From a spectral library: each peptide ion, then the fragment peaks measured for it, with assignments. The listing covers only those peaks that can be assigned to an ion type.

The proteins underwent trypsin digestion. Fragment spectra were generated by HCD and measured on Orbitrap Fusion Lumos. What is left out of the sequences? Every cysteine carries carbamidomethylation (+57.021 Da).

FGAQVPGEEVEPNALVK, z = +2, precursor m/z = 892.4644
101.071 [10.48] imm. Q; 102.055 [8.34] imm. E; 120.081 [12.61] imm. F; 129.103 [28.96] y1-H2O; 147.113 [9.19] y1; 205.098 [11.63] b2
257.125 [14.14] int GAQ; 276.135 [14.89] b3; 356.194 [13.53] int GAQV; 376.200 [7.58] a4; 404.194 [47.56] b4; 475.268 [25.22] a5
486.237 [5.66] b5-NH3; 503.263 [26.27] b5; 641.280 [11.33] int PGEEVE; 641.340 [11.15] y12^2+; 641.401 [38.96] y6; 770.442 [7.49] y7
869.511 [5.84] y8; 1264.651 [5.80] y12-NH3; 1281.672 [100.00] y12
Confidence: 99%